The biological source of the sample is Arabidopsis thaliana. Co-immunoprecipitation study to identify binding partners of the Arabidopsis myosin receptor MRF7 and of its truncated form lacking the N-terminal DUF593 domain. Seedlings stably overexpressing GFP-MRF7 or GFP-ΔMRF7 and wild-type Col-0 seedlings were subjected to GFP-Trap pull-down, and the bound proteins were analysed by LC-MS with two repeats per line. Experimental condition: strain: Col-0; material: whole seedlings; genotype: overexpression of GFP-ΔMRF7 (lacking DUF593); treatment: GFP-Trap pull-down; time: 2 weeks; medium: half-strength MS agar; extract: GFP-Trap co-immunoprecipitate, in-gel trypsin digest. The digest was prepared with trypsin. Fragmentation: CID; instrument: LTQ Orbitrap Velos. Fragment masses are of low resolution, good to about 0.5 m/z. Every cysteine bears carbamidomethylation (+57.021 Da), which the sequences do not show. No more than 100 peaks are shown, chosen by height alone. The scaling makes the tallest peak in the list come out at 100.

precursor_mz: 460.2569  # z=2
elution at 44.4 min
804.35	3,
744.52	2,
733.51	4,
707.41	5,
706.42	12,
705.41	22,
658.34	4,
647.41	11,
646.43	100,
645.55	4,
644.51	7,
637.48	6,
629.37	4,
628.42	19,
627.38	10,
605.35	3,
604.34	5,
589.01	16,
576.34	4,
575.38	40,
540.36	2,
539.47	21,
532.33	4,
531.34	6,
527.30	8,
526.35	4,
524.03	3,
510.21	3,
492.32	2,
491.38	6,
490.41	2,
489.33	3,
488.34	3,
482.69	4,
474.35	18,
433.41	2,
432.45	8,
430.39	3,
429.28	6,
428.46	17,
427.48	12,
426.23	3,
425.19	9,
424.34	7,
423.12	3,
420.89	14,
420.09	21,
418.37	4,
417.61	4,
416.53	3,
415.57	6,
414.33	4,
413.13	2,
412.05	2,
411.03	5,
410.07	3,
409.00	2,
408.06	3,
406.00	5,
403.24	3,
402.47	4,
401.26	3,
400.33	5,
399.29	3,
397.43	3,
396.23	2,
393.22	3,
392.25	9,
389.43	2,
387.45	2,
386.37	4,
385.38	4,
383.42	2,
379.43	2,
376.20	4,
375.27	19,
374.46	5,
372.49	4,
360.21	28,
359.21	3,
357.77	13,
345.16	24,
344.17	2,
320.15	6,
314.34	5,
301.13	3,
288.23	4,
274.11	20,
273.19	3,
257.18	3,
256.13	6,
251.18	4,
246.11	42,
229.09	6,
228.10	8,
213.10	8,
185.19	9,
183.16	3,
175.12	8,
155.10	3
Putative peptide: CLATVSLR (very high, 99%)
Mods: only the fixed ones
Chemical formula: C38H70N12O12S
Precursor neutral mass: 918.499 Da
Order taken from the database: C1-L2
Fragment matches: 646.43 y6, 246.11 a2, 575.38 y5, 345.16 b3, 274.11 b2, 628.42 y6-H2O, 375.27 y3, 474.35 y4, 647.41 y6 13C, 527.30 b5-H2O, 175.12 y1, 256.13 b2-H2O, 576.34 y5 13C, 376.20 y3 13C, 288.23 y2